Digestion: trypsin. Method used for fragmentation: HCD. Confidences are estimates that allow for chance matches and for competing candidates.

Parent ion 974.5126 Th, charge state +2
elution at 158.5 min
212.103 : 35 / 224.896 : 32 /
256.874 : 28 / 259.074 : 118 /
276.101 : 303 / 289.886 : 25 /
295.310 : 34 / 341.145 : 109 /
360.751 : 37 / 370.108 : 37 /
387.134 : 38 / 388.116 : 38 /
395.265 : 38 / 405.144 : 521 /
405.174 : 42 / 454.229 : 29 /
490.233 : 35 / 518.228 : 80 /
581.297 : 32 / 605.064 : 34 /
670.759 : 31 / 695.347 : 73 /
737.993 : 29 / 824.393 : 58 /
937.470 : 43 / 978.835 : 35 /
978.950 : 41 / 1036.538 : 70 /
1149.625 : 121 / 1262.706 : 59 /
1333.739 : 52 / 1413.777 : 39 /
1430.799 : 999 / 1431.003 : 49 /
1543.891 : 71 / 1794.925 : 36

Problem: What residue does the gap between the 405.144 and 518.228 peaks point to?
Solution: gap=113.084; residue=leucine or isoleucine (L/I); residue mass=113.084

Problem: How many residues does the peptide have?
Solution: 17 amino acid residues.

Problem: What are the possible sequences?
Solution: M[Oxidation]QEIPAILVLENGSVYR
Match probability: 99%
Also possible: -

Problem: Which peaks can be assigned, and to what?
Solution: 1430.799 [y13], 405.144 [b3], 276.101 [b2], 1149.625 [y10], 259.074 [b2-NH3], 341.145 [b3-CH4SO], 518.228 [b4], 695.347 [y6], 1543.891 [y14], 1036.538 [y9], 1262.706 [y11], 824.393 [y7], 1333.739 [y12], 937.470 [y8], 1413.777 [y13-NH3], 387.134 [b3-H2O], 395.265 [int IPAI], 388.116 [b3-NH3], 212.103 [b2-CH4SO], 490.233 [a4], 581.297 [y5], 454.229 [b4-CH4SO]